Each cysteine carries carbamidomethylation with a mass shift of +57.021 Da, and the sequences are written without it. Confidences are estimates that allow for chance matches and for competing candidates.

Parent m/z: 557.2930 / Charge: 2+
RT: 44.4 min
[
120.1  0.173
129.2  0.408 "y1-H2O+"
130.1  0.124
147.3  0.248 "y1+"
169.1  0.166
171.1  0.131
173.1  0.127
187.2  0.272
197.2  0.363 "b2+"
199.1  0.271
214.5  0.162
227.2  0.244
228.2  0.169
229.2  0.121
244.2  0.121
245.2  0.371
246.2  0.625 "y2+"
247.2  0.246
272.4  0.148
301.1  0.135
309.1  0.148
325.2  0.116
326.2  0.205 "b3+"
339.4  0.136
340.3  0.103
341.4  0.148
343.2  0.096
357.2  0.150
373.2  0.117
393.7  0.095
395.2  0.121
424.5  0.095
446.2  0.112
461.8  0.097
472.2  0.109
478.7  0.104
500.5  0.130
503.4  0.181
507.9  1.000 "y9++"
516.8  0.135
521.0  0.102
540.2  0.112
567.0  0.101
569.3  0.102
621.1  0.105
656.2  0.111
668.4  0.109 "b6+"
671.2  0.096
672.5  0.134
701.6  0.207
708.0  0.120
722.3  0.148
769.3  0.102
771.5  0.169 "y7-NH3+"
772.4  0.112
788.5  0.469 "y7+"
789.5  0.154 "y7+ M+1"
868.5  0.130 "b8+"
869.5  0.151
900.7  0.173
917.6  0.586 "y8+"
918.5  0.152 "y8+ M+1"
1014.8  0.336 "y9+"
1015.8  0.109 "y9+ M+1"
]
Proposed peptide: VPELNDAEVK
Confidence: high, 99%
Mods: none | Monoisotopic mass: 1112.5714 Da | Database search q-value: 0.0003 | Species: Deinococcus radiodurans | Observed mass: 1112.571 Da | Residues the ladder does not order: L4-D6, A7-E8

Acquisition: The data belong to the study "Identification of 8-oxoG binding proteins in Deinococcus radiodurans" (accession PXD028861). The sample was prepared from Deinococcus radiodurans R1 = ATCC 13939 = DSM 20539. Experimental condition: strain: R1 (ATCC 13939); material: whole-cell lysate; genotype: wild type; treatment: 8-oxoG-modified RNA bait; medium: TGY; time: harvested at OD600 0.8; extract: RNA affinity pull-down eluate. Proteins were proteolysed with trypsin. The technique used to fragment the peptides was HCD. Fragments were measured at unit resolution, so match them within 0.5 m/z.